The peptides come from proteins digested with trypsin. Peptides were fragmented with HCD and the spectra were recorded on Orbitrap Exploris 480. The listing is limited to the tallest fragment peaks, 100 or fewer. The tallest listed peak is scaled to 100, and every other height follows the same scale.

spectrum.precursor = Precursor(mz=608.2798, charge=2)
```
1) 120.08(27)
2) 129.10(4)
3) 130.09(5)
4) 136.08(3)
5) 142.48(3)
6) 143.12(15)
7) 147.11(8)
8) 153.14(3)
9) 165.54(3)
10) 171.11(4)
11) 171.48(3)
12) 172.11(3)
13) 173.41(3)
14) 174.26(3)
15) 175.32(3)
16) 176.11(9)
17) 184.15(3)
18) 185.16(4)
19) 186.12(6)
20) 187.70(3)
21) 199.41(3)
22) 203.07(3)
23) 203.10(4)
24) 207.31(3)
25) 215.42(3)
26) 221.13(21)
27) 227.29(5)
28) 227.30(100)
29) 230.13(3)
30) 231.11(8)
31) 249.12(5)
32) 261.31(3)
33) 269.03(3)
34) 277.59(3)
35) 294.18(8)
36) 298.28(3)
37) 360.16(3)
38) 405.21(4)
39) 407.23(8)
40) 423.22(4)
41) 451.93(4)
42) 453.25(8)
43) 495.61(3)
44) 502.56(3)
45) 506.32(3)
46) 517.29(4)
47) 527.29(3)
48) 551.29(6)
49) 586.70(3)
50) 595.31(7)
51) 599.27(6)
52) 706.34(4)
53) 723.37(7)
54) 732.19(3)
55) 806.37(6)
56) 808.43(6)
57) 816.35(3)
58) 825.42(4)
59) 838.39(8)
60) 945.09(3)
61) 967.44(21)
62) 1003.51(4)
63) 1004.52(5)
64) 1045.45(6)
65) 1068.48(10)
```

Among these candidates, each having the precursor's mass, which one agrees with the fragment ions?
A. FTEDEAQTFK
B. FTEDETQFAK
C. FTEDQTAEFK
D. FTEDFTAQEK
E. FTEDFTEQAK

The peptide is FTEDQTAEFK (C). Ion matches (b and y): 7 for A, 6 for B, 9 for C, 6 for D and 6 for E.

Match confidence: 0.99
Peak annotations: 120.08: immonium F | 129.10: y1-18 | 130.09: y1-17 | 147.11: y1 | 221.13: a2 | 231.11: b2-18 | 249.12: b2 | 294.18: y2 | 360.16: b3-18 | 405.21: y3-18 | 423.22: y3 | 595.31: y5 | 599.27: precursor-18^2 | 706.34: y6-17 | 723.37: y6 | 838.39: y7 | 967.44: y8 | 1068.48: y9